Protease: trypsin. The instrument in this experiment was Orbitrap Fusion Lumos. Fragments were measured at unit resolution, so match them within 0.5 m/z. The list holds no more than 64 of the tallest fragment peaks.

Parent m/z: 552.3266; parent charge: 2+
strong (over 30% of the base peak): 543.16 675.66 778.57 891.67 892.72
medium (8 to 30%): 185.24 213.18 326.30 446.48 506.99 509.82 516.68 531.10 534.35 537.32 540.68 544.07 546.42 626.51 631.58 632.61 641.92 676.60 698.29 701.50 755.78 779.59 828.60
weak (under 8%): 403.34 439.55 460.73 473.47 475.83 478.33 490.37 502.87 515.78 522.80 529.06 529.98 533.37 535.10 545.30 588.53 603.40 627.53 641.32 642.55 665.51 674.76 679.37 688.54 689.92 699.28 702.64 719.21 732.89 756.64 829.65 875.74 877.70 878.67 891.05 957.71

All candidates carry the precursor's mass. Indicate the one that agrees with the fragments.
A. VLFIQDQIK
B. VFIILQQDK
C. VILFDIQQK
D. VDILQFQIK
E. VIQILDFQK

C, VILFDIQQK. How many b and y ions match? 7 for A, 4 for B, 14 for C, 3 for D and 7 for E.

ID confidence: 0.99
Ion assignments: y7+ = 891.67, y6+ = 778.57, y7+ 13C = 892.72, precursor-H2O++ = 543.16, y5+ = 631.58, y7++ = 446.48, y6+ 13C = 779.59, b2+ = 213.18, b3+ = 326.30, b6+ = 701.50, a2+ = 185.24, y5+ 13C = 632.61, b4+ = 473.47, y3+ = 403.34, b8+ = 957.71, b5+ = 588.53, b6+ 13C = 702.64